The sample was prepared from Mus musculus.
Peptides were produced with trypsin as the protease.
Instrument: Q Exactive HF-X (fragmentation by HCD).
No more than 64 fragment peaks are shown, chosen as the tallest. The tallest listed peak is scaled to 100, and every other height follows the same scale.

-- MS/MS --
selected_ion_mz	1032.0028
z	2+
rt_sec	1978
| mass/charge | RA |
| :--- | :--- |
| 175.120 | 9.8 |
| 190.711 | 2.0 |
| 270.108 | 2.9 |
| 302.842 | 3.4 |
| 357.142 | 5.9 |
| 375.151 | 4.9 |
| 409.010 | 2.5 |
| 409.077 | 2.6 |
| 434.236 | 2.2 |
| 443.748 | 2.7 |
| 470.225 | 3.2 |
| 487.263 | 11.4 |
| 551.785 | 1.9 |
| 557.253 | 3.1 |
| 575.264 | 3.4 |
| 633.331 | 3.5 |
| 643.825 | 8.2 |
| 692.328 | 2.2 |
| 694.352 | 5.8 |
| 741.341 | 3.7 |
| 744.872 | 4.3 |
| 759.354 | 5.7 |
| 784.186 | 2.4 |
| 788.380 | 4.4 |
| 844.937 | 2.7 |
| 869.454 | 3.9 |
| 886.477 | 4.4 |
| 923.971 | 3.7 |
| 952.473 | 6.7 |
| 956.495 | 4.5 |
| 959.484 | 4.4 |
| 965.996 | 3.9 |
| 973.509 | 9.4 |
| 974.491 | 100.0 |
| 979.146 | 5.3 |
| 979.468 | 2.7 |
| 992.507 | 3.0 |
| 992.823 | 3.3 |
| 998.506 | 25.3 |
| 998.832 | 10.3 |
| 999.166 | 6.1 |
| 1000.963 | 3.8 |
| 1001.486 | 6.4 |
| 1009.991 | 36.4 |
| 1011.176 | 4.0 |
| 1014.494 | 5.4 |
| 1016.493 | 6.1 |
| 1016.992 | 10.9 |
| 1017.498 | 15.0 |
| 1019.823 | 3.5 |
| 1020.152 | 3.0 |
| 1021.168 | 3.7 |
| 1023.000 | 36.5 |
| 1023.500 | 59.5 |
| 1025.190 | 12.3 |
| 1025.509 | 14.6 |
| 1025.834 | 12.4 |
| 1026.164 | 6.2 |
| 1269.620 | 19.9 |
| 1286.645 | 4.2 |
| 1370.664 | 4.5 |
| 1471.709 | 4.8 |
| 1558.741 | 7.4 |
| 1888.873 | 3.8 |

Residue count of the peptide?
A total of 20 residues.

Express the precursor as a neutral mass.
2061.991 Da. Working: subtract the proton mass 1.00728 from the m/z, then multiply by 2.

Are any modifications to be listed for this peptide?
No.

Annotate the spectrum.
175.12 → y1
434.24 → y4
633.33 → y6
886.48 → y8
973.51 → y9
551.79 → y10²⁺
1286.65 → y12
643.83 → y12²⁺
694.35 → y13²⁺
744.87 → y14²⁺
788.38 → y15²⁺
844.94 → y16²⁺
923.97 → y18²⁺
974.49 → y19²⁺
375.15 → b4
575.26 → b6
1888.87 → b19
869.45 → y8-NH3
956.50 → y9-NH3
1269.62 → y12-NH3
1370.66 → y13-NH3
1471.71 → y14-NH3
1558.74 → y15-NH3
270.11 → b3-H2O
357.14 → b4-H2O
470.23 → b5-H2O
557.25 → b6-H2O
759.35 → b8-H2O
1023.00 → p-H2O²⁺
1023.50 → p-NH3²⁺

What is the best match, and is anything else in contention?
DTASLSTTPSESPRAQATSR (99%)

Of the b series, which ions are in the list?
b4, b6 and b19.